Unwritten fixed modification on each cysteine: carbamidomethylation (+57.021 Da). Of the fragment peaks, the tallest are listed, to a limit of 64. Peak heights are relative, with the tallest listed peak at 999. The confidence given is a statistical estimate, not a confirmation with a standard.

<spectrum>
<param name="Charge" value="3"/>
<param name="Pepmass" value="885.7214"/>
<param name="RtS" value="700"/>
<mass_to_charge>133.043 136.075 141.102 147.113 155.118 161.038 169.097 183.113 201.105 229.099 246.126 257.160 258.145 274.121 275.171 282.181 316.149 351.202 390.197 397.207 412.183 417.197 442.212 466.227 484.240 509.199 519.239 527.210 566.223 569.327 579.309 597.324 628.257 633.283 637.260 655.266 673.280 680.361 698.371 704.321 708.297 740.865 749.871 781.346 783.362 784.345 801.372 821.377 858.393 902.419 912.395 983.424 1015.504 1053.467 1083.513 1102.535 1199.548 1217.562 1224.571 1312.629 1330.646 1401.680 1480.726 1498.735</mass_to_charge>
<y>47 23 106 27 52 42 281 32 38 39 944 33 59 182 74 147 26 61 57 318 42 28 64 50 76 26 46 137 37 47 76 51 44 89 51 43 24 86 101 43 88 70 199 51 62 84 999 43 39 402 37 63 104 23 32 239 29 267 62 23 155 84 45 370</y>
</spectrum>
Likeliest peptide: GHAAEISDMAVNYENTMIAAGSCDK, high, 90%
PTMs: only the fixed ones
Molecular formula: C108H171N31O41S3
Precursor mass error: +0.5 ppm
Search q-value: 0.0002
Interpreted peaks: 133.043 Imm-C(cam); 136.075 Imm-Y; 147.113 y1; 509.199 y4; 566.223 y5; 637.260 y6; 708.297 y7; 781.346 b8; 821.377 y8; 912.395 b9; 983.424 b10; 1053.467 y10

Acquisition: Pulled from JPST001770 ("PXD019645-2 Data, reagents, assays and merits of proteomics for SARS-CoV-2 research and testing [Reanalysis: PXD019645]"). For digestion, trypsin was used. Mass spectrometer used: Orbitrap Fusion Lumos.